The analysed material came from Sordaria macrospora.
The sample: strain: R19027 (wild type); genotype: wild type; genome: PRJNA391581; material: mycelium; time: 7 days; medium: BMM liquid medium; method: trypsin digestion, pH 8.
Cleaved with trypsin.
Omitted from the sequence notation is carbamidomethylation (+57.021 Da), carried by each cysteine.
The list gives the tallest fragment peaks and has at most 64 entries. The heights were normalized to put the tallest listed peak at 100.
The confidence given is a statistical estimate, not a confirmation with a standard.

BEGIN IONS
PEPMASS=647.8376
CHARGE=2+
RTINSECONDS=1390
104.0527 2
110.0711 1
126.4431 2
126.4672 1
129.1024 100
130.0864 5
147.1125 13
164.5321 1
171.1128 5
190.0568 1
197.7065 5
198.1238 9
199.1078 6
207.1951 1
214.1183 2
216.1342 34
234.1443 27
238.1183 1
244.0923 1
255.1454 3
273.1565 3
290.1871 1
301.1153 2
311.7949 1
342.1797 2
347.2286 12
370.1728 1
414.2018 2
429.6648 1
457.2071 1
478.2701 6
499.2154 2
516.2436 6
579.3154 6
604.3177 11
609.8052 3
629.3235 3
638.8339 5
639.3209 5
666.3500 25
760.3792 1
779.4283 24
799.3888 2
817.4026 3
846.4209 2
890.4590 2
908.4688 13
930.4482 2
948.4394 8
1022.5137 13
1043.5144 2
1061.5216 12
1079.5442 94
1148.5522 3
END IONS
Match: SKGNELSTMLSK (almost certain)
Modified residues: none | Molecular formula: C53H95N15O20S | Intensity explained: 93% | Bonds covered: 11 of 11 | Observed mass: 1293.661 Da | Residues the ladder does not order: none
Fragment matches: M immonium = 104.0527, y1-H2O = 129.1024, y1-NH3 = 130.0864, y1 = 147.1125, b2-H2O = 198.1238, b2-NH3 = 199.1078, b2 = 216.1342, y2 = 234.1443, int(NE) = 244.0923, b3-H2O = 255.1454, b3 = 273.1565, int(GNE) = 301.1153, y3 = 347.2286, b4-NH3 = 370.1728, y4 = 478.2701, b5-NH3 = 499.2154, b5 = 516.2436, y5 = 579.3154, y11++ = 604.3177, b6 = 629.3235, precursor-H2O++ = 638.8339, precursor-NH3++ = 639.3209, y6 = 666.3500, y7 = 779.4283, b8-H2O = 799.3888, b8 = 817.4026, y8-H2O = 890.4590, y8 = 908.4688, b9-H2O = 930.4482, b9 = 948.4394, y9 = 1022.5137, b10-H2O = 1043.5144, b10 = 1061.5216, y10 = 1079.5442, b11 = 1148.5522